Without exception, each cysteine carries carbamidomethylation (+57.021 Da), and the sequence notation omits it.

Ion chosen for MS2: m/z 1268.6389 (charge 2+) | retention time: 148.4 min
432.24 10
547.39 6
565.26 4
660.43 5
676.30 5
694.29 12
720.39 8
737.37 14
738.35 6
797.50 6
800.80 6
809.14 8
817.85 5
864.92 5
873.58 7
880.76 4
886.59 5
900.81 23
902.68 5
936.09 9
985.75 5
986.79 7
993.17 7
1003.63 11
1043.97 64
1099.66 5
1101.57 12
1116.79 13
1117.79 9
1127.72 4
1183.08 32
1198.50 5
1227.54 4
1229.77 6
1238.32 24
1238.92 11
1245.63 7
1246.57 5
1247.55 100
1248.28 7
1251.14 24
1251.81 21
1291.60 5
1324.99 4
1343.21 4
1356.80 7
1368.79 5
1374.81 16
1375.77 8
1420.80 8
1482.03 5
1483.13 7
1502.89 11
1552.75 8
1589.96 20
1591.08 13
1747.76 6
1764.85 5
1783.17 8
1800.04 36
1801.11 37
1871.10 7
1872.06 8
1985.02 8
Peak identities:
m/z 432.24: y4
m/z 547.39: y5
m/z 660.43: y6
m/z 902.68: y8
m/z 1003.63: y9
m/z 1116.79: y10
m/z 1245.63: y11
m/z 1374.81: y12
m/z 1502.89: y13
m/z 1589.96: y14
m/z 1800.04: y16
m/z 900.81: y16²⁺
m/z 1871.10: y17
m/z 936.09: y17²⁺
m/z 1985.02: y18
m/z 993.17: y18²⁺
m/z 1043.97: y19²⁺
m/z 1183.08: y21²⁺
m/z 737.37: b6
m/z 1291.60: b11
m/z 1420.80: b12
m/z 985.75: y9-H2O
m/z 1099.66: y10-NH3
m/z 1356.80: y12-H2O
m/z 1783.17: y16-NH3
m/z 720.39: b6-NH3
m/z 809.14: b14-H2O²⁺
m/z 738.35: b6 13C
m/z 1117.79: y10 13C
m/z 1246.57: y11 13C
m/z 1375.77: y12 13C
m/z 1591.08: y14 13C
m/z 1801.11: y16 13C
m/z 1872.06: y17 13C
Assignment: [+43.0058]-EYDTNAPISKEELTELLDLATK - moderate

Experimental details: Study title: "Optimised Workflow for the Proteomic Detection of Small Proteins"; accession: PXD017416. The sample originates from Bacillus subtilis subsp. subtilis str. 168. Conditions of this sample: strain: 168 trp+; material: cells; extract: Lys-C digest; method: LTQ Orbitrap Elite, CID. Fragmentation = CID. Low-resolution MS/MS; allow 0.5 m/z on fragment masses.